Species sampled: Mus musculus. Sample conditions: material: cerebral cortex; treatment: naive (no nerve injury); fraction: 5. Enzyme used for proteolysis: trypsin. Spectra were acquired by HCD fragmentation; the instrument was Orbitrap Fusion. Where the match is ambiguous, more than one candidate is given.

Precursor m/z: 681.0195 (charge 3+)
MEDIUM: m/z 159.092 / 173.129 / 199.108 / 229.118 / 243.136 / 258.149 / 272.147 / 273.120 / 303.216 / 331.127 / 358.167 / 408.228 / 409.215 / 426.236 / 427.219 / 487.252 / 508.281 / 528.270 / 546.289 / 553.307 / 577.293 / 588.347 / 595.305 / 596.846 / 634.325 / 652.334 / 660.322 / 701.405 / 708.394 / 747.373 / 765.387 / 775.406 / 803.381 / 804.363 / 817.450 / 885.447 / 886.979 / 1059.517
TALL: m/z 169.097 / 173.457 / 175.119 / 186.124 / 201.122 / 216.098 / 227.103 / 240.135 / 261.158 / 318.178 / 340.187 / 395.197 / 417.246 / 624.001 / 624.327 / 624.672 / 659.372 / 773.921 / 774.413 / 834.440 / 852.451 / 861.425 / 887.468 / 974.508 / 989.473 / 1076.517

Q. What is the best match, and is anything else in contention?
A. EKPAPELSLSSQDLEVGKN - 99%

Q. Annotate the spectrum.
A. y7 = 774.413; y3 = 318.178; b2-H2O = 240.135; y4 = 417.246; b8-H2O = 834.440; y2 = 261.158; internal PEL = 340.187; b8 = 852.451; b3-H2O 2+ = 169.097; y9 = 989.473; y6 = 659.372; y10 = 1076.517; y5 = 546.289; b12 2+ = 634.325; b4-NH3 = 409.215; b6 = 652.334; internal PELS = 427.219; internal PAPEL = 508.281; y11 2+ = 595.305; b2 = 258.149; y5-H2O = 528.270; b4 = 426.236; y8-NH3 = 885.447; b4-H2O = 408.228; internal SQD = 331.127

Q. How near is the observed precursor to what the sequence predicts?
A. The calculated m/z comes out at 681.0198, for an error of -0.4 ppm.

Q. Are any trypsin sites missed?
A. 1: after K18.